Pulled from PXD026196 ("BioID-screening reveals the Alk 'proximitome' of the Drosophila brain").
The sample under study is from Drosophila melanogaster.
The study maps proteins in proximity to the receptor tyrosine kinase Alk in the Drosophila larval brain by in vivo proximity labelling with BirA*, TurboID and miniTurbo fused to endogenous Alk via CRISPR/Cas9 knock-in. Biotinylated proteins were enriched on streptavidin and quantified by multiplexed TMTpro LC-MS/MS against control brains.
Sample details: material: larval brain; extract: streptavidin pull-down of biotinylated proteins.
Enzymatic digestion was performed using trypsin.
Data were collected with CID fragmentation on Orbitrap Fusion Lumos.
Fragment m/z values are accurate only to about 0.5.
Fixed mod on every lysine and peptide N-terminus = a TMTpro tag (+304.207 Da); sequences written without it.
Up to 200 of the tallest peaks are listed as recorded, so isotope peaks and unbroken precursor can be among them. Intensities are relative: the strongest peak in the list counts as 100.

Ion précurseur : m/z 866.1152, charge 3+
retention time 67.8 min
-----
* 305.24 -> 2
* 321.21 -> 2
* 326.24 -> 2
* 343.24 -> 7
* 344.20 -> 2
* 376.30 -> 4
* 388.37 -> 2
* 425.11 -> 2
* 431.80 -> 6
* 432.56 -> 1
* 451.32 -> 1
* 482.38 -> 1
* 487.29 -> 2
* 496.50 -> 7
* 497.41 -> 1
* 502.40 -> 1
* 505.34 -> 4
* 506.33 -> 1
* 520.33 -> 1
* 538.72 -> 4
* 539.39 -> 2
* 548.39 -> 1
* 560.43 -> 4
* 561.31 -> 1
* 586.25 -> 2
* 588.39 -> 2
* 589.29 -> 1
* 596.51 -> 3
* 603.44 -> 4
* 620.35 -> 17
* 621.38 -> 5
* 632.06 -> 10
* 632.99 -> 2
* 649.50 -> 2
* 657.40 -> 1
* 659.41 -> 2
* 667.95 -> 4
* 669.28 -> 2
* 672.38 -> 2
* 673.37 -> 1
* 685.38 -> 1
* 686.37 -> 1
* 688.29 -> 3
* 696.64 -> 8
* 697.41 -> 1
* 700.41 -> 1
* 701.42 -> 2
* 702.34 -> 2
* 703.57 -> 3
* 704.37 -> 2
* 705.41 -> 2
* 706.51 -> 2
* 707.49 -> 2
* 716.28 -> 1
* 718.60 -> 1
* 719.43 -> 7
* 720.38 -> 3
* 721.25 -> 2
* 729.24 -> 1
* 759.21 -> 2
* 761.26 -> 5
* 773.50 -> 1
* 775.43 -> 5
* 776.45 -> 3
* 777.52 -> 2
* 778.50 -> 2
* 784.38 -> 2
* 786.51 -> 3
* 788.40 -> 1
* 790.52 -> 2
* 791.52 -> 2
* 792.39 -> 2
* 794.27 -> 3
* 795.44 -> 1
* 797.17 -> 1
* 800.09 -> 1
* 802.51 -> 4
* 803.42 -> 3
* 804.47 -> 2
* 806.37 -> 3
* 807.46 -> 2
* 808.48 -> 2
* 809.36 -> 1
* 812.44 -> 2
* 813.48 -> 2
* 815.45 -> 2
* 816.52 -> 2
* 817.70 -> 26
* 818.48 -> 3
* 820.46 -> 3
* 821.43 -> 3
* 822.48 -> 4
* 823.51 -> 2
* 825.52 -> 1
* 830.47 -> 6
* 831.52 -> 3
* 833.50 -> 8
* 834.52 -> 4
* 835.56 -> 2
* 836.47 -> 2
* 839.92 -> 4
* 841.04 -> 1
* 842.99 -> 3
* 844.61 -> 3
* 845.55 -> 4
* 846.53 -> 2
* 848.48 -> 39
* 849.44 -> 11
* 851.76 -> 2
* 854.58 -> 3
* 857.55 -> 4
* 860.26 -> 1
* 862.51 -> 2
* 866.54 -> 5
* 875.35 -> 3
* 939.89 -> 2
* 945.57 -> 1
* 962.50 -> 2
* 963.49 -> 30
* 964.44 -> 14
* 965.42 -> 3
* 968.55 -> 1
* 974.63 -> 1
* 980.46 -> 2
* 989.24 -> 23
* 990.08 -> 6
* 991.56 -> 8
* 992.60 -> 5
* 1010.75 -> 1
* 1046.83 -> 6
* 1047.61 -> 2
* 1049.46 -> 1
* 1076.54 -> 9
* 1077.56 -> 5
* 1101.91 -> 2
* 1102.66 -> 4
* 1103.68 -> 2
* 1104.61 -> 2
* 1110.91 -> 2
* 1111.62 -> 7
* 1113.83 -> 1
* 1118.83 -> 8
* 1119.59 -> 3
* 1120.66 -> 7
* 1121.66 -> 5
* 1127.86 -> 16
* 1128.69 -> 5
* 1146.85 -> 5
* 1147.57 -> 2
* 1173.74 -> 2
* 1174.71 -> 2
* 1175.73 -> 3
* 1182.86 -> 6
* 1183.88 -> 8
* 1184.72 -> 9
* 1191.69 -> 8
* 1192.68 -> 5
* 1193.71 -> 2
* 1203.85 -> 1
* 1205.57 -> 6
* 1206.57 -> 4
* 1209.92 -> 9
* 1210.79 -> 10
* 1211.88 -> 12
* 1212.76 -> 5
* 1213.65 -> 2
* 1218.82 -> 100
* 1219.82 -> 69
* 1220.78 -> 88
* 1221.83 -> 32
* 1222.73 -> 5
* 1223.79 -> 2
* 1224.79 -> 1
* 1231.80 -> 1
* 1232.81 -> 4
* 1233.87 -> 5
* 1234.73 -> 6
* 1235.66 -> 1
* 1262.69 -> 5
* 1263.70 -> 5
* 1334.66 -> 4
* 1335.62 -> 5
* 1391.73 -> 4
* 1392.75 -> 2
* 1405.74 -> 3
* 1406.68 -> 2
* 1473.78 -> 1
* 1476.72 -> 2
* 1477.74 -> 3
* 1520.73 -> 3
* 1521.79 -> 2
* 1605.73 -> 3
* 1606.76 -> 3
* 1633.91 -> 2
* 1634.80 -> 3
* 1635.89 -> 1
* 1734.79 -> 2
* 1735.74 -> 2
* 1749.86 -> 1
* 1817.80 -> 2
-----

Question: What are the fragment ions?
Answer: y3 +PAR (343.24) | y5 +SK (862.51) | y6 +E (991.56) | y7 +E (1120.66) | y8 +A (1191.69) | y9 +A (1262.69) | y9++ (632.06) | y10 +E (1391.73) | y10++ (696.64) | y11 +E (1520.73) | y12++ +I (817.70) | y15++ +VED (989.24) | b1 +A (376.30) | b2 +E (505.34) | b3 +D (620.35) | b4 +V (719.43) | b5 +E (848.48) | b6 +D (963.49) | b7 +I (1076.54) | b8 +E (1205.57) | b9 +E (1334.66) | b10 +A (1405.74) | b11 +A (1476.72) | b12 +E (1605.73) | b13 +E (1734.79) | b15++ +SK (1127.86) | b17++ +PA (1211.88) | y5-NH3 (845.55) | b4-H2O (701.42) | b5-H2O (830.47) | b15-H2O++ (1118.83) | b2 13C (506.33) | b3 13C (621.38) | b4 13C (720.38) | b5-H2O 13C (831.52) | y5-NH3 13C (846.53) | b5 13C (849.44) | b6 13C (964.44) | y6 13C (992.60) | b7 13C (1077.56) | y7 13C (1121.66) | y8 13C (1192.68) | b8 13C (1206.57) | y9 13C (1263.70) | y10 13C (1392.75) | b10 13C (1406.68) | y11 13C (1521.79) | b12 13C (1606.76) | b13 13C (1735.74)

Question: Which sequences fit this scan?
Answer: AEDVEDIEEAAEESKPAR
Conf.: almost certain, 99%
Close rivals: none

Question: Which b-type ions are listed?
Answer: b1, b2, b3, b4, b5, b6, b7, b8, b9, b10, b11, b12, b13, b15 and b17.